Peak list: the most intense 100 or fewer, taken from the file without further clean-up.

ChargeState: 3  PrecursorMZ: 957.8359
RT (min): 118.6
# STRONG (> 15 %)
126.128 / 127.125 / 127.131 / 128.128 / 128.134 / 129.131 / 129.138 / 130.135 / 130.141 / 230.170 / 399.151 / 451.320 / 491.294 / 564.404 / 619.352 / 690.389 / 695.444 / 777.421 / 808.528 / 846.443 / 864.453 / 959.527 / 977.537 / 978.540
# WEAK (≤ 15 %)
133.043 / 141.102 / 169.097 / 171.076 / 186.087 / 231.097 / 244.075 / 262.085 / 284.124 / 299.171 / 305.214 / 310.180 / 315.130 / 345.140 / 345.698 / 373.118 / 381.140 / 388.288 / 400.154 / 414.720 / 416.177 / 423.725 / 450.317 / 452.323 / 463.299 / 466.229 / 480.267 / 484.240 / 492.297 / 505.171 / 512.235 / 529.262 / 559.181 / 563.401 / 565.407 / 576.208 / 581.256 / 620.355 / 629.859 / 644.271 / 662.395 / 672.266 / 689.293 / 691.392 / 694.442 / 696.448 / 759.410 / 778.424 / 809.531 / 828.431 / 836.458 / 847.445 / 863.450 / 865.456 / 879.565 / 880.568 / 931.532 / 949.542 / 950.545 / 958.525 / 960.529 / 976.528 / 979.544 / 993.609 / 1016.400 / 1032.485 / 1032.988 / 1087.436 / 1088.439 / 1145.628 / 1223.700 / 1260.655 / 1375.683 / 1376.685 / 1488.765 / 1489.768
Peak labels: 126.128 reporter ion, 127.125 reporter ion, 127.131 reporter ion, 128.128 reporter ion, 128.134 reporter ion, 129.131 reporter ion, 129.138 reporter ion, 130.135 reporter ion, 130.141 reporter ion, 133.043 Imm-C(cam), 141.102 int(PA-CO), 169.097 int(PA), 186.087 int(NA), 231.097 int(TE), 244.075 int(C[Carbamidomethyl]T-H2O), 262.085 int(C[Carbamidomethyl]T), 284.124 int(PAD), 299.171 int(NAI), 305.214 whole tag, 315.130 int(ENA), 345.140 int(TEN), 399.151 int(PADD), 400.154 int(PADD) isotope, 416.177 int(TENA), 451.320 y1, 452.323 y1 isotope, 463.299 a1, 491.294 b1, 492.297 b1 isotope, 505.171 int(C[Carbamidomethyl]TEN), 512.235 int(PADDL), 564.404 y2, 565.407 y2 isotope, 619.352 b2, 620.355 b2 isotope, 662.395 a3, 672.266 int(PADDLC[Carbamidomethyl]), 690.389 b3, 691.392 b3 isotope, 695.444 y3, 696.448 y3 isotope, 759.410 b4-H2O, 777.421 b4, 778.424 b4 isotope, 808.528 y4, 809.531 y4 isotope, 836.458 a5, 846.443 b5-H2O, 847.445 b5-H2O isotope, 864.453 b5, 865.456 b5 isotope, 879.565 y5, 880.568 y5 isotope, 949.542 a6, 950.545 a6 isotope, 959.527 b6-H2O, 960.529 b6-H2O isotope, 977.537 b6, 978.540 b6 isotope, 979.544 b6 2nd isotope, 993.609 y6, 1145.628 b8, 1223.700 y8, 1260.655 b9, 1375.683 b10, 1376.685 b10 isotope, 1488.765 b11, 1489.768 b11 isotope
Peptide candidates:
  [TMTpro]-WQASSLPADDLC[Carbamidomethyl]TENAIMLK[TMTpro] | high
PTMs: a TMTpro tag on the N-terminus, carbamidomethylation on C12 and a TMTpro tag on K20
Calculated mass: 2870.4803 Da
Error: +1.9 ppm
Intensity explained: 90%
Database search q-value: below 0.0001

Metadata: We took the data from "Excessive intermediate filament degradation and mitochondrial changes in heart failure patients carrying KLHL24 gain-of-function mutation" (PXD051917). The sample was obtained from Homo sapiens. The digestion used trypsin. How were the spectra acquired? On Orbitrap Exploris 480, using HCD.